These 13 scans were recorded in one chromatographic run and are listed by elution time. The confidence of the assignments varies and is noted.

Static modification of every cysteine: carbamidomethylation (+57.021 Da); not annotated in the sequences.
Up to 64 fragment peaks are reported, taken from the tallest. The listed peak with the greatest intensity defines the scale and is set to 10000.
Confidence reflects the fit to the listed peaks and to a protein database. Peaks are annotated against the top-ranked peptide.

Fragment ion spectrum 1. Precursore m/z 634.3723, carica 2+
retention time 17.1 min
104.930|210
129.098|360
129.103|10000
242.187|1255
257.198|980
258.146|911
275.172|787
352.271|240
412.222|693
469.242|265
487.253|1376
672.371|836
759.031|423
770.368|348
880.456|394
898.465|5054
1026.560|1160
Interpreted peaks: y2 275.172 | y4 487.253 | y6 672.371 | y8 898.465 | y9 1026.560 | b2 242.187 | y1-18 129.103 | y2-17 258.146 | y4-18 469.242 | y8-18 880.456 | b3-18 352.271 | KK internal 257.198 | KPEG internal 412.222
Putative peptide: IKKPEGKPDQK
Certainty: 99%
Modifications: none
Elemental formula: C56H98N16O17
Precursor error: +0.4 ppm
Matched intensity: 95%
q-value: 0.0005
Measured neutral mass: 1266.730 Da

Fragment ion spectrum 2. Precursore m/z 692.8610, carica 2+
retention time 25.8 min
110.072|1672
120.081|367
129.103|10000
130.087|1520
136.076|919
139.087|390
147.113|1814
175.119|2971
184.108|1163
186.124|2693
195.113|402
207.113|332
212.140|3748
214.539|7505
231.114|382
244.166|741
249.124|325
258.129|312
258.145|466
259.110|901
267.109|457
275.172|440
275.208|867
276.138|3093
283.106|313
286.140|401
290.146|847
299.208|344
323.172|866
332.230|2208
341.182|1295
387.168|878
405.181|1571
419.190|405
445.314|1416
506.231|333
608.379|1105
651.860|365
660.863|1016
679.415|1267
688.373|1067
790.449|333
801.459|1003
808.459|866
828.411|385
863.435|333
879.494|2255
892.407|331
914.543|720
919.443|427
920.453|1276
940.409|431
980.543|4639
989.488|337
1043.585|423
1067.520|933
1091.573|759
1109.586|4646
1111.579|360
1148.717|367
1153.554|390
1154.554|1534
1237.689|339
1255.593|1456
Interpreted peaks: y1 147.113 | y2 275.208 | y3 332.230 | y4 445.314 | y5 608.379 | y6 679.415 | y7 808.459 | y8 879.494 | y9 980.543 | y10 1109.586 | y11 1237.689 | b2 276.138 | b3 405.181 | b4 506.231 | b8 940.409 | y1-18 129.103 | y1-17 130.087 | y7-18 790.449 | y10-18 1091.573 | b2-64 212.140 | b2-18 258.129 | b2-17 259.110 | b3-64 341.182 | b3-18 387.168 | precursor-64^2 660.863 | LGK internal 299.208 | Imm-Y 136.076
Putative peptide: M(+15.99)KETAEAYLGKK
Certainty: 99%
Modifications: oxidation on M1
Elemental formula: C60H101N15O20S
Precursor error: +0.5 ppm
Matched intensity: 58%
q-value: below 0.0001
Measured neutral mass: 1383.707 Da

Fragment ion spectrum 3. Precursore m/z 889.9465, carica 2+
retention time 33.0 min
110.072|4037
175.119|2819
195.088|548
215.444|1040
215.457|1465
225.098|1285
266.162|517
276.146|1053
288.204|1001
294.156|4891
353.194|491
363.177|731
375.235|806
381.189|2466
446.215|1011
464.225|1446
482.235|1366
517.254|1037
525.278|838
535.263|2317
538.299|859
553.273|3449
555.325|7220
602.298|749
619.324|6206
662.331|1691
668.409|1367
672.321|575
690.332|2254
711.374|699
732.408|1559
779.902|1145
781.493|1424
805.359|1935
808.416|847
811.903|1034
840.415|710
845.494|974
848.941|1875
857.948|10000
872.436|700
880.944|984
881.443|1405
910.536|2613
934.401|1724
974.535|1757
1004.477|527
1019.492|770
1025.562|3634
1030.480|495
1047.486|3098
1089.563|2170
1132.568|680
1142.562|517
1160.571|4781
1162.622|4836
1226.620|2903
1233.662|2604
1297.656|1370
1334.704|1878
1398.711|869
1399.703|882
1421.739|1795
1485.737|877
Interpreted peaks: y1 175.119 | y2 288.204 | y3 375.235 | y5 619.324 | y6 732.408 | y7 845.494 | y8 974.535 | y9 1089.563 | y10 1226.620 | y11 1297.656 | y12 1398.711 | y13 1485.737 | y14^2 811.903 | y15^2 840.415 | b3 294.156 | b4 381.189 | b5 482.235 | b6 553.273 | b7 690.332 | b8 805.359 | b9 934.401 | b10 1047.486 | b11 1160.571 | y5-64 555.325 | y5-17 602.298 | y6-64 668.409 | y7-64 781.493 | y8-64 910.536 | y9-64 1025.562 | y10-64 1162.622 | y11-64 1233.662 | y12-64 1334.704 | y13-64 1421.739 | y14-64^2 779.902 | y15-64^2 808.416 | b3-18 276.146 | b4-18 363.177 | b5-18 464.225 | b6-18 535.263 | b7-18 672.321 | b11-18 1142.562 | a3 266.162 | a4 353.194 | a6 525.278 | a10 1019.492 | a11 1132.568 | precursor-64^2 857.948 | precursor-18^2 880.944 | GH internal 195.088 | HS internal 225.098 | Imm-H 110.072 | precursor-18^2 isotope 881.443 | y12 isotope 1399.703
Putative peptide: VGHSTAHDEIIPM(+15.99)SIR
Certainty: 99%
Modifications: oxidation on M13
Elemental formula: C75H123N23O25S
Precursor error: +0.2 ppm
Matched intensity: 91%
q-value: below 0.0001
Measured neutral mass: 1777.878 Da

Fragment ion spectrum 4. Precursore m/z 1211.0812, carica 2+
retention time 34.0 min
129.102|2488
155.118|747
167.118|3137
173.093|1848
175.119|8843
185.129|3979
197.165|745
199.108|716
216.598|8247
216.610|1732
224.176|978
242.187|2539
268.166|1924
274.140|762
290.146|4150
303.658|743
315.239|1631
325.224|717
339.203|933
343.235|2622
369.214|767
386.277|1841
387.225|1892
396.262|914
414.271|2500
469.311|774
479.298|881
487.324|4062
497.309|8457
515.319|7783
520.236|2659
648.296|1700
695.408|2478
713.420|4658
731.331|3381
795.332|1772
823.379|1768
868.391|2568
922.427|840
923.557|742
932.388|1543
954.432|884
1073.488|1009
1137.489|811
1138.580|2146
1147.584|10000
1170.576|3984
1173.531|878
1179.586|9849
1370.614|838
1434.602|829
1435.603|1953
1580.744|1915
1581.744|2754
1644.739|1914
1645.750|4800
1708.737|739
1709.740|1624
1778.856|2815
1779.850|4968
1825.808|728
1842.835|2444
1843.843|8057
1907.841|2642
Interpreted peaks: y1 175.119 | y2 290.146 | y4 520.236 | y5 648.296 | y6 795.332 | y7 932.388 | y15 1708.737 | b2 242.187 | b3 343.235 | b4 414.271 | b5 515.319 | b7 713.420 | b9 923.557 | y6-64 731.331 | y7-64 868.391 | y10-64 1173.531 | y13-64 1434.602 | y15-64 1644.739 | y17-64 1842.835 | b2-18 224.176 | b3-18 325.224 | b4-18 396.262 | b5-18 497.309 | b7-18 695.408 | a3 315.239 | a4 386.277 | a5 487.324 | PLG internal 268.166 | TAT internal 274.140 | TPLG internal 369.214 | LTAT internal 387.225
Putative peptide: KLTATPTPLGGM(+15.99)TGFHM(+15.99)QTEDR
Certainty: 99%
Modifications: oxidation on M12 and oxidation on M17
Elemental formula: C102H165N29O35S2
Precursor error: +0.6 ppm
Matched intensity: 47%
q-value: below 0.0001
Measured neutral mass: 2420.148 Da

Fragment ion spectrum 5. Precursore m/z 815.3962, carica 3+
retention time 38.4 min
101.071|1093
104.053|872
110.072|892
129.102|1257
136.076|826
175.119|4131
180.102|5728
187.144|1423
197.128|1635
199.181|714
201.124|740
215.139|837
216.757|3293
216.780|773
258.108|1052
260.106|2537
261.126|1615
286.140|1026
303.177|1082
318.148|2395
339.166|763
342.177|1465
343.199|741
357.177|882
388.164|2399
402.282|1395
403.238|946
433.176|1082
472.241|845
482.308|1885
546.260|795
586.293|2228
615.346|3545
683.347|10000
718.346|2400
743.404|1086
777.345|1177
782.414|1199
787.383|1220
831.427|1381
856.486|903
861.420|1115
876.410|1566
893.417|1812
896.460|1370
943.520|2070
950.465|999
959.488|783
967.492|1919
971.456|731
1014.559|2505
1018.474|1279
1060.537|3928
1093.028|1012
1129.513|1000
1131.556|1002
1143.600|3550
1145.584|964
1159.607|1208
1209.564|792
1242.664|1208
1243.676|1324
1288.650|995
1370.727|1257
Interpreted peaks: y1 175.119 | y3 402.282 | y8 971.456 | y10 1209.564 | y14^2 787.383 | y16^2 893.417 | b2 261.126 | b3 318.148 | b5 546.260 | y16-64^2 861.420 | b2-64 197.128 | Imm-M 104.053 | Imm-H 110.072 | Imm-Y 136.076
Putative peptide: IM(+15.99)GLDLPDGGHLTHGYM(+15.99)SDVKR
Certainty: 90%
Modifications: oxidation on M2 and oxidation on M17
Elemental formula: C104H166N30O34S2
Precursor error: +1.8 ppm
Matched intensity: 19%
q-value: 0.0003
Measured neutral mass: 2443.167 Da
Probable second peptide in the scan: TLQEVTQLSQEAQR, 2+, precursor 815.92. Ions: b2 215.139 | y2 303.177 | b3 343.199 | b4 472.241 | y6 718.346 | y7 831.427 | y8 959.488 | y9 1060.537 | y10 1159.607 | y11 1288.650

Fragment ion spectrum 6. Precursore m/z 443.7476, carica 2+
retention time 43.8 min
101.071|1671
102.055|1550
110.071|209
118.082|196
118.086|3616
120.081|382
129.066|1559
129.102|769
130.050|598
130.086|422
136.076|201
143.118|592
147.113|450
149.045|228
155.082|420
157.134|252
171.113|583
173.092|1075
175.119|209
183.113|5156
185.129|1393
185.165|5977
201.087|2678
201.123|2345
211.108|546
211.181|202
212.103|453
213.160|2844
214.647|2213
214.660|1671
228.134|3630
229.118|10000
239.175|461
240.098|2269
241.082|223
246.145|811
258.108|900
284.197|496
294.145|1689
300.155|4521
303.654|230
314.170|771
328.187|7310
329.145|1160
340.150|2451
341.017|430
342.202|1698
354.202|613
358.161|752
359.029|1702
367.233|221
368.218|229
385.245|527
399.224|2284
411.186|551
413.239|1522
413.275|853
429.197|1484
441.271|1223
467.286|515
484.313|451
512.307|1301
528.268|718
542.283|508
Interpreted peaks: y1 118.086 | y2 246.145 | b2 213.160 | b3 328.187 | b4 441.271 | b5 512.307 | y2-18 228.134 | y2-17 229.118 | y3-17 358.161 | y4-17 429.197 | y5-17 542.283 | a2 185.165 | a4 413.275 | a5 484.313 | DLA internal 300.155 | LAE internal 314.170 | AEQ internal 329.145 | LDL internal 342.202 | LDLA internal 413.239 | Imm-Q 101.071 | Imm-E 102.055
Putative peptide: VLDLAEQV
Certainty: 99%
Modifications: none
Elemental formula: C39H67N9O14
Precursor error: -0.1 ppm
Matched intensity: 57%
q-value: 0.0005
Measured neutral mass: 885.481 Da

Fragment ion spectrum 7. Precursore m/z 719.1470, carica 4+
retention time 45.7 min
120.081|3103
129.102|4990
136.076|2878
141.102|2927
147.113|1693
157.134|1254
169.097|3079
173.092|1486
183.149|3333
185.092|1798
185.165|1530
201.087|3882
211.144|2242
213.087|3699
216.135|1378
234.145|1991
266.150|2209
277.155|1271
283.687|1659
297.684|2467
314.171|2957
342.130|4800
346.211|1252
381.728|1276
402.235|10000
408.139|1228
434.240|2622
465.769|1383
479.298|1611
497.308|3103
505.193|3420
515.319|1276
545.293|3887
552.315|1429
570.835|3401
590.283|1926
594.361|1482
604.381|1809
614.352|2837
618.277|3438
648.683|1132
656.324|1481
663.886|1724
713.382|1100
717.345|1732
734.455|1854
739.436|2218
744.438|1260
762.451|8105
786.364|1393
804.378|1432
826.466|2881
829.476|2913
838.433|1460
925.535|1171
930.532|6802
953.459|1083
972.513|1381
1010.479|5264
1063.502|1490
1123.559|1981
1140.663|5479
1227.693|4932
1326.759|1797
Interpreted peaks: y1 147.113 | y2 234.145 | y4 402.235 | y5 515.319 | y8 829.476 | y11 1140.663 | y11^2 570.835 | y12 1227.693 | y12^2 614.352 | y13 1326.759 | y13^2 663.886 | y18^3 648.683 | b5 497.308 | b6 594.361 | b6^2 297.684 | b7^2 346.211 | b8 762.451 | b8^2 381.728 | b10 930.532 | y1-18 129.102 | y2-18 216.135 | b5-18 479.298 | b8-18 744.438 | a8 734.455 | PA-28 internal 141.102 | PA internal 169.097 | PL-28 internal 183.149 | SP internal 185.092 | PL internal 211.144 | PD internal 213.087 | PPA internal 266.150 | YL internal 277.155 | PDE internal 342.130 | DEY internal 408.139 | PPAPA internal 434.240 | PDEY internal 505.193 | PDEYL internal 618.277 | PDEYLV internal 717.345 | Imm-Y 136.076
Putative peptide: ASKPLPPAPAPDEYLVSPITGEKIPASK
Certainty: 99%
Modifications: none
Elemental formula: C132H213N31O40
Precursor error: +0.1 ppm
Matched intensity: 70%
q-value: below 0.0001
Measured neutral mass: 2872.559 Da

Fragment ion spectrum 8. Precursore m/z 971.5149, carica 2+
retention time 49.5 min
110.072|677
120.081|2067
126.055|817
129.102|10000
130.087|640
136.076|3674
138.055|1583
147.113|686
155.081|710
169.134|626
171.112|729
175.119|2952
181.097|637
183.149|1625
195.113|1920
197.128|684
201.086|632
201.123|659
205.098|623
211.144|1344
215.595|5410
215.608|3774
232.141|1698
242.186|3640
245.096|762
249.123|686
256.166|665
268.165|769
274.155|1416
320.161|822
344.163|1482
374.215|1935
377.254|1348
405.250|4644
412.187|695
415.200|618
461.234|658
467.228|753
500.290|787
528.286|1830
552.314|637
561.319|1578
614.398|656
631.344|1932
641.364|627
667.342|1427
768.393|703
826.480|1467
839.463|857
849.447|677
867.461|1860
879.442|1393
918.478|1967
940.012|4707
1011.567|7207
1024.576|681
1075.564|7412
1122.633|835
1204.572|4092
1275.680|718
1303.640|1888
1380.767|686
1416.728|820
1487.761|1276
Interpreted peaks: y1 147.113 | y8 879.442 | y10 1075.564 | y12 1275.680 | b2 242.186 | b3 405.250 | b4 552.314 | b5 667.342 | b6 768.393 | b7 867.461 | y1-18 129.102 | y1-17 130.087 | y10-64 1011.567 | b7-18 849.447 | a3 377.254 | a7 839.463 | PVA internal 268.165 | Imm-F 120.081 | Imm-Y 136.076
Putative peptide: LKYFDTVPVAAAM(+15.99)CVLK
Certainty: 99%
Modifications: oxidation on M13
Elemental formula: C89H144N20O24S2
Precursor error: +2.5 ppm
Matched intensity: 44%
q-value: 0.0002
Measured neutral mass: 1941.015 Da

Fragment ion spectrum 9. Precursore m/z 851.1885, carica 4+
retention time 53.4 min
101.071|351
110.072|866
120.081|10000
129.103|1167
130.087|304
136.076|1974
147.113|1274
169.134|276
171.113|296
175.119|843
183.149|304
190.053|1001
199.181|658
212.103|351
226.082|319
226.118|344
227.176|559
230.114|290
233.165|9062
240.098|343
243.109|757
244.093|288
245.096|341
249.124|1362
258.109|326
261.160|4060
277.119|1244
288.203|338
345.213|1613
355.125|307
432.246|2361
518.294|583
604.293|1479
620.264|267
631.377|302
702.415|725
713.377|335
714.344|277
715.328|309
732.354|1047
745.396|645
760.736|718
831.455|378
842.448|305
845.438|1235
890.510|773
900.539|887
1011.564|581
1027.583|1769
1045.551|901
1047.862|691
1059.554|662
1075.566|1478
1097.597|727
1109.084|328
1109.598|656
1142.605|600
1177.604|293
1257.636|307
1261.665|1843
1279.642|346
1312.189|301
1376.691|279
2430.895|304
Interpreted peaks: y1 147.113 | y3 345.213 | y4 432.246 | y6 604.293 | y7 732.354 | y8 845.438 | y10 1045.551 | y17^2 1059.554 | y18^2 1109.084 | y21^2 1261.665 | y22^2 1312.189 | y26^3 1047.862 | b2 261.160 | y1-18 129.103 | y1-17 130.087 | y7-18 714.344 | y7-17 715.328 | a2 233.165 | IL-28 internal 199.181 | QT-18 internal 212.103 | EN-18 internal 226.082 | IL internal 227.176 | QT internal 230.114 | NQ internal 243.109 | EN internal 244.093 | FE-28 internal 249.124 | FE internal 277.119 | Imm-Q 101.071 | Imm-H 110.072 | Imm-F 120.081 | Imm-Y 136.076
Putative peptide: FLFENQTPAHVYYRWKLYSILQGDSPTK
Certainty: 90%
Modifications: none
Elemental formula: C161H233N39O43
Precursor error: +0.1 ppm
Matched intensity: 73%
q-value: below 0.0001
Measured neutral mass: 3400.725 Da

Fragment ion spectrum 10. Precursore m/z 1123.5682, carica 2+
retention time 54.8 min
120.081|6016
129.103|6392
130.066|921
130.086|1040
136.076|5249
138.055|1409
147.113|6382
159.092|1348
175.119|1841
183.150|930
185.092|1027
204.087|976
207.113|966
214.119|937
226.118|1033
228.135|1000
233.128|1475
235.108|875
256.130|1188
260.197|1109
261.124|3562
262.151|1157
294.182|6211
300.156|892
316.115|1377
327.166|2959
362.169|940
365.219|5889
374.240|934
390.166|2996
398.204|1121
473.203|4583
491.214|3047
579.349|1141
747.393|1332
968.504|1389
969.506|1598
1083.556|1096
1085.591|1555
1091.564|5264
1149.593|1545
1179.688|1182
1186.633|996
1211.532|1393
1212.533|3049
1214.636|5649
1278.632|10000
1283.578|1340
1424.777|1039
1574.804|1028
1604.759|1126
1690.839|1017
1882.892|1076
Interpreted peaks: y1 147.113 | y2 294.182 | y3 365.219 | y5 579.349 | y8 968.504 | b5 747.393 | b9 1149.593 | b10 1278.632 | y1-18 129.103 | y1-17 130.086 | b9-64 1085.591 | b10-64 1214.636 | precursor-64^2 1091.564 | EPY internal 390.166 | PYET internal 491.214 | Imm-F 120.081 | Imm-Y 136.076 | Imm-W 159.092 | y8 isotope 969.506
Putative peptide: RWQYLLM(+15.99)AAEPYETIAFK
Certainty: 90%
Modifications: oxidation on M7
Elemental formula: C106H156N24O28S
Precursor error: -1.0 ppm
Matched intensity: 61%
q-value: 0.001
Measured neutral mass: 2245.122 Da

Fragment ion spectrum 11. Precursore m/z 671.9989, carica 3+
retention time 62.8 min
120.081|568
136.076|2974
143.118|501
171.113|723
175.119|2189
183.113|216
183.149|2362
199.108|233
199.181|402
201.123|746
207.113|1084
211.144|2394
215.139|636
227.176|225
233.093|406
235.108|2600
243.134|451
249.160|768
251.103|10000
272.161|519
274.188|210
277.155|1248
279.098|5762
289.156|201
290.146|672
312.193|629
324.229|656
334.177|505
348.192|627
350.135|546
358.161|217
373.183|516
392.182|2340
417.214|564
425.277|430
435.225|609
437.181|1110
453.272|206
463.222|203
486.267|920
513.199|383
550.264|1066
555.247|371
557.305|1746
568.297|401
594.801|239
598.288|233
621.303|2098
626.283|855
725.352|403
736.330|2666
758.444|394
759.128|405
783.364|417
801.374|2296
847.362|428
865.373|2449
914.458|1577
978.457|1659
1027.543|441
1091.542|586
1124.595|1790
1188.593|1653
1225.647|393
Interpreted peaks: y1 175.119 | y2 290.146 | y3 437.181 | y4 550.264 | y5 621.303 | y6 736.330 | y7 865.373 | y8 978.457 | y9 1091.542 | y10 1188.593 | y10^2 594.801 | b2 279.098 | b3 392.182 | b4 555.247 | b5 626.283 | b6 725.352 | y3-64 373.183 | y4-64 486.267 | y5-64 557.305 | y7-64 801.374 | y7-18 847.362 | y8-64 914.458 | y9-64 1027.543 | y10-64 1124.595 | y11-64 1225.647 | a2 251.103 | a5 598.288 | AV-28 internal 143.118 | AV internal 171.113 | VT-18 internal 183.113 | PL-28 internal 183.149 | TP internal 199.108 | LL-28 internal 199.181 | VT internal 201.123 | YA-28 internal 207.113 | PL internal 211.144 | LE-28 internal 215.139 | LL internal 227.176 | YA internal 235.108 | LE internal 243.134 | YI-28 internal 249.160 | AVT internal 272.161 | YI internal 277.155 | TPL internal 312.193 | PLL internal 324.229 | YAV internal 334.177 | IYA internal 348.192 | LED internal 358.161 | TPLL internal 425.277 | YAVT internal 435.225 | PLLE internal 453.272 | PLLED internal 568.297 | Imm-Y 136.076
Putative peptide: DYIYAVTPLLEDALM(+15.99)DR
Certainty: 99%
Modifications: oxidation on M15
Elemental formula: C90H140N20O30S
Precursor error: -0.8 ppm
Matched intensity: 94%
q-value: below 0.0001
Measured neutral mass: 2012.975 Da

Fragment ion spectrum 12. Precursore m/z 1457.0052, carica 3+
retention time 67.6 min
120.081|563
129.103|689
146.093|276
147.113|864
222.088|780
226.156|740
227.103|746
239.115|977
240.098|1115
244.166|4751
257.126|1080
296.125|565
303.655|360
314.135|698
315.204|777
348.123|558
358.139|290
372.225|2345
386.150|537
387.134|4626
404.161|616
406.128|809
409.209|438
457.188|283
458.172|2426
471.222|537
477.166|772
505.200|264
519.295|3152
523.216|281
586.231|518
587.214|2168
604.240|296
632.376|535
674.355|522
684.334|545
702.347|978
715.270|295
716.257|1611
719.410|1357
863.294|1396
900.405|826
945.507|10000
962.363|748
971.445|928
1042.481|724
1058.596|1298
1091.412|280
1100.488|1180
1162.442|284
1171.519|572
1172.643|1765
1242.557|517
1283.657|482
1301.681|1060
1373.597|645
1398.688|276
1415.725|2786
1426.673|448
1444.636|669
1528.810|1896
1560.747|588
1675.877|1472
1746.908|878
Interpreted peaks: y1 147.113 | y2 244.166 | y3 315.204 | y4 372.225 | y5 519.295 | y6 632.376 | y7 719.410 | y9 945.507 | y10 1058.596 | y11 1172.643 | y12 1301.681 | y13 1415.725 | y14 1528.810 | y15 1675.877 | y16 1746.908 | b2 257.126 | b3 404.161 | b5 604.240 | y1-18 129.103 | y2-18 226.156 | y12-18 1283.657 | y13-17 1398.688 | b2-18 239.115 | b2-17 240.098 | b3-18 386.150 | b3-17 387.134 | b4-18 457.188 | b4-17 458.172 | b5-18 586.231 | b5-17 587.214 | b6-18 715.270 | b6-17 716.257 | b7-17 863.294 | b8-17 962.363 | b9-17 1091.412 | b10-17 1162.442 | PE internal 227.103 | PES-18 internal 296.125 | PES internal 314.135 | M(+15.99)AE internal 348.123 | NEN internal 358.139 | EEM(+15.99) internal 406.128 | LNEN internal 471.222 | M(+15.99)AEE internal 477.166 | EEM(+15.99)V internal 505.200 | Imm-F 120.081
Putative peptide: QQM(+15.99)AEEM(+15.99)VEAAGEDERELAAEMAAAFLNENLPESIFGAPK
Certainty: 90%
Modifications: oxidation on M3 and oxidation on M7
Elemental formula: C185H290N48O68S3
Precursor error: +1.5 ppm
Matched intensity: 85%
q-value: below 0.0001
Measured neutral mass: 4367.994 Da

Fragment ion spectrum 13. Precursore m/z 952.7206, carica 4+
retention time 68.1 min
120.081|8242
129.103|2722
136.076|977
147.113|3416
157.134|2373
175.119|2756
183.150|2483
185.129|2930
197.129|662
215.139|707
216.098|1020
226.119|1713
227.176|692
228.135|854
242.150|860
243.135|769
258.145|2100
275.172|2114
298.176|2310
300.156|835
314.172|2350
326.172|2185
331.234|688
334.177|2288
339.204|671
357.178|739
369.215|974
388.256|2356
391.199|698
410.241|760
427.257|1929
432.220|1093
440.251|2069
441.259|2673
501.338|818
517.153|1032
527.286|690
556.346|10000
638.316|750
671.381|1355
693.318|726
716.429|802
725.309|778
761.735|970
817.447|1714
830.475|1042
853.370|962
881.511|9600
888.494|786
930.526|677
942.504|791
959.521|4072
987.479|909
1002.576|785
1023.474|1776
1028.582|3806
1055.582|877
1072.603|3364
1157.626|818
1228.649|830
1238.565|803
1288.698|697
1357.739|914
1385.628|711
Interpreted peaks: y1 147.113 | y3 331.234 | y5 556.346 | y6 671.381 | y8 881.511 | y8^2 441.259 | y9 1028.582 | y10 1157.626 | y11 1228.649 | b2 185.129 | b3 314.172 | b4 427.257 | b7 817.447 | b8 930.526 | b10 1072.603 | y1-18 129.103 | b10-17 1055.582 | a2 157.134 | LT-18 internal 197.129 | LT internal 215.139 | PQ internal 226.119 | LL internal 227.176 | LN internal 228.135 | QL internal 242.150 | LE internal 243.135 | LGS internal 258.145 | ELG internal 300.156 | PLD internal 326.172 | PQL internal 339.204 | LNY internal 391.199 | PQLA internal 410.241 | Imm-F 120.081 | Imm-Y 136.076
Putative peptide: ALELLNYLAALNDDGDLTELGSMM(+15.99)AEFPLDPQLAK
Certainty: 55%
Alternatives: ALELLNYLAALNDDGDLTELGSM(+15.99)MAEFPLDPQLAK, probability 35%
Measured neutral mass: 3806.853 Da

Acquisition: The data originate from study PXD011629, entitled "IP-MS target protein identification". Sample details: material: SDS-PAGE gel band of immunoprecipitate; treatment: immunoprecipitation with monoclonal antibody; extract: antibody pull-down, in-gel digest. Protein cleavage by trypsin. The method of fragmentation was HCD.